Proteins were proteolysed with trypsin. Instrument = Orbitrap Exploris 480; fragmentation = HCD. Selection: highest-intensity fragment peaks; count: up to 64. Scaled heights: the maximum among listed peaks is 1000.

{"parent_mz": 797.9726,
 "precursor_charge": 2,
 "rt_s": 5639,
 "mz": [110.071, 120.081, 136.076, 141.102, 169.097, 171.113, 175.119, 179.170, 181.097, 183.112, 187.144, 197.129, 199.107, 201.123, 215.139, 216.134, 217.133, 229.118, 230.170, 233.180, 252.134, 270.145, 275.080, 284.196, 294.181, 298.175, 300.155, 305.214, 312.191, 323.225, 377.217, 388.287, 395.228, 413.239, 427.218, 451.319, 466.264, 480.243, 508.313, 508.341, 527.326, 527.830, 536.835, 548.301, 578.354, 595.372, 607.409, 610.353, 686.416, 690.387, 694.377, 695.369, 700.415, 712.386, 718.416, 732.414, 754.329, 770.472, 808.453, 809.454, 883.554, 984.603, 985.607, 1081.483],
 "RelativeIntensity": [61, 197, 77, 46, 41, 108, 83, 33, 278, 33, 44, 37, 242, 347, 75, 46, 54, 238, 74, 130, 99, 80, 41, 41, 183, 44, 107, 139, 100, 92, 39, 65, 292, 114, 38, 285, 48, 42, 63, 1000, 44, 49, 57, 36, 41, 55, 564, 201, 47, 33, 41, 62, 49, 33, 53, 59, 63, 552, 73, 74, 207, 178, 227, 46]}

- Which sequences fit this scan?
  DIAPTLTLYVGK[TMTpro]
ID confidence: 99%

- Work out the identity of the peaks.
  451.319 [y1 +K[TMTpro]], 508.341 [y2 +G], 607.409 [y3 +V], 770.472 [y4 +Y], 883.554 [y5 +L], 984.603 [y6 +T], 229.118 [b2 +DI], 300.155 [b3 +A], 712.386 [b7], 480.243 [b5-H2O], 694.377 [b7-H2O], 201.123 [a2], 141.102 [int(AP-CO)], 169.097 [int(AP)], 171.113 [int(PT-CO)], 181.097 [int(PT-H2O)], 187.144 [int(TL-CO)], 197.129 [int(TL-H2O)], 199.107 [int(PT)], 215.139 [int(TL)], 252.134 [int(APT-H2O)], 270.145 [int(APT)], 294.181 [int(PTL-H2O)], 312.191 [int(PTL)], 413.239 [int(PTLT)], 136.076 [Imm-Y], 305.214 [intact tag]

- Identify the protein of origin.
  Haptoglobin (HP, P00738), residues 216 to 227 (shared; other genes: 1).